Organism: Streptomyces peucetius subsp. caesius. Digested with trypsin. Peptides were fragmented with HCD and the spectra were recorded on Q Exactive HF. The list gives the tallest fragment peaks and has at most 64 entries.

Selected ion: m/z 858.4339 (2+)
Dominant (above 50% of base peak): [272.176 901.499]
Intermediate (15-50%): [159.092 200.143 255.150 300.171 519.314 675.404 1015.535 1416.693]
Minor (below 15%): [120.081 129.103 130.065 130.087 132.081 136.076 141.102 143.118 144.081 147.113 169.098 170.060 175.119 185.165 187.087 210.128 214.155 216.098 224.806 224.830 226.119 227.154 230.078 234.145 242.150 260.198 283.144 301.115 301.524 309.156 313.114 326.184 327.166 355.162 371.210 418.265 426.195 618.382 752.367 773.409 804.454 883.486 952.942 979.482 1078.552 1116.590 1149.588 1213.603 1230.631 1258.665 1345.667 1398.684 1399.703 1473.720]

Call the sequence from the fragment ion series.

The precursor ion at m/z 858.4339 carries charge 2+, so its neutral mass is 1714.853 Da.

In the y series, reading runs from the C-terminus and begins at water plus a proton (19.018):
y1 147.113: +128.095 = K
y2 260.198: +113.085 = L/I
y4 418.265: +158.067 = maybe A + S, or G + T; order not shown
y5 519.314: +101.049 = T
y6 618.382: +99.068 = V
y7 675.404: +57.022 = G
y8 804.454: +129.050 = E
y9 901.499: +97.045 = P
y10 1015.535: +114.036 = N
y11 1116.590: +101.055 = T
y12 1230.631: +114.041 = N
y13 1345.667: +115.036 = D
y14 1416.693: +71.026 = A
Whole peptide (MH+) minus the last y ion: 299.17 = maybe L/I + W; order not shown

The b series is read from the N-terminus and starts from a proton (1.007):
b2 300.171: +299.164 = maybe L/I + W; order not shown
b3 371.210: +71.039 = A

The steps fix <299.164>ADNTNPEGVT<158.067>LK, where a mass stands for residues that they leave open. Each L may be isoleucine.

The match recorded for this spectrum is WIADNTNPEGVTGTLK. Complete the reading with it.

299.164 Da is WI, whose residues add up to 299.163.
158.067 Da is GT, whose residues add up to 158.069.
Its calculated mass is 1714.853 Da, and the precursor gives 1714.853.

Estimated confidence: very strong
Annotation: y1-H2O at 129.10 | y1-NH3 at 130.09 | y1 at 147.11 | Imm-W at 159.09 | NT internal at 216.10 | DN internal at 230.08 | y2 at 260.20 | a2 at 272.18 | b2 at 300.17 | ADN internal at 301.12 | b3 at 371.21 | y4 at 418.27 | y5 at 519.31 | y6 at 618.38 | y7 at 675.40 | y8 at 804.45 | y9-H2O at 883.49 | y9 at 901.50 | y10 at 1015.54 | y11 at 1116.59 | y12-NH3 at 1213.60 | y12 at 1230.63 | y13 at 1345.67 | y14-H2O at 1398.68 | y14 at 1416.69